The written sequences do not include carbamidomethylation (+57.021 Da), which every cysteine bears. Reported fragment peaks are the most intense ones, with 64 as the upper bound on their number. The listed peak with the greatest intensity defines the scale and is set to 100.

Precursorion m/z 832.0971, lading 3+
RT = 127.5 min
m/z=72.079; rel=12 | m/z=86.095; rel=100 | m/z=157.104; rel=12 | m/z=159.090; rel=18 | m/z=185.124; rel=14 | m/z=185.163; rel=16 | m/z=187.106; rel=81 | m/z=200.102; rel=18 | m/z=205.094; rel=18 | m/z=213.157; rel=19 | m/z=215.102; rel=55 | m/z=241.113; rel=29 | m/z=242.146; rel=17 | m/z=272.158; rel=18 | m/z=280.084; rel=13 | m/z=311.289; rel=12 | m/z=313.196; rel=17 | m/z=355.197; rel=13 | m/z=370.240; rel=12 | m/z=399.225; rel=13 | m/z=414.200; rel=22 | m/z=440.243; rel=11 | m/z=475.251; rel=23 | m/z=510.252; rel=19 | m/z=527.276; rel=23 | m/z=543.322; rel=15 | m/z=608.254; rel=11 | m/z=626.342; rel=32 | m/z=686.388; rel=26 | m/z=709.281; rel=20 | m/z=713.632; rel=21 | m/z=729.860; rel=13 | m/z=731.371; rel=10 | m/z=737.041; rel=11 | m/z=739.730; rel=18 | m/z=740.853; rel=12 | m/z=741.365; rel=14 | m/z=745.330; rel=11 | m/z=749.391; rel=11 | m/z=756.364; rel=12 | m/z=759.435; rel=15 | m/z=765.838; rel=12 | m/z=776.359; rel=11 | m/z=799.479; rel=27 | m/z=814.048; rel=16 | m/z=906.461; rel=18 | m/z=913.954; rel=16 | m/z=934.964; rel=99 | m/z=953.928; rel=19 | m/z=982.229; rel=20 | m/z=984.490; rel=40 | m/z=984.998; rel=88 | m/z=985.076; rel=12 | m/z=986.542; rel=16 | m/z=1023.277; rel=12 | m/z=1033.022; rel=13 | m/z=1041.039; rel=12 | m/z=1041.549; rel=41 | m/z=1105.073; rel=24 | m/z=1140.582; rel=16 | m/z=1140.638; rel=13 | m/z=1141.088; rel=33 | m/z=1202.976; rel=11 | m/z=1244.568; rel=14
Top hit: DVAQLVGFLATDAGEWINGQIVR + a sodium ion in place of a proton (+21.982 Da) (site open), probability 0.40
Fragment assignments: 686.39 [y6] | 799.48 [y7] | 740.85 [y13++] | 906.46 [y16++] | 934.96 [y17++] | 984.49 [y18++] | 1041.04 [y19++] | 1105.07 [y20++] | 1140.58 [y21++] | 215.10 [b2] | 414.20 [b4] | 527.28 [b5] | 626.34 [b6] | 370.24 [y3-NH3] | 510.25 [b5-NH3] | 187.11 [a2] | 185.16 [internal LV-CO] | 200.10 [internal AQ] | 205.09 [internal GF] | 213.16 [internal LV] | 242.15 [internal QL] | 72.08 [imm. V] | 86.10 [imm. L/I] | 159.09 [imm. W] | 985.00 [y18++ iso1] | 1141.09 [y21++ iso1]

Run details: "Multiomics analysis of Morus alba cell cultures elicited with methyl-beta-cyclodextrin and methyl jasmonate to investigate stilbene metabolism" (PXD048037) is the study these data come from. Derived from Morus alba. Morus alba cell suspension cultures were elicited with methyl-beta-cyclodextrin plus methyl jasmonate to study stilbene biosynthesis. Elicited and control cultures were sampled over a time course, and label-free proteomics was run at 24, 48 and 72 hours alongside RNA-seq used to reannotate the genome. Sample details: material: suspension culture cells; extract: total protein, phenol extraction, tryptic digest. The protease here was trypsin. Recorded with CID fragmentation (instrument: 6550 iFunnel Q-TOF LC/MS).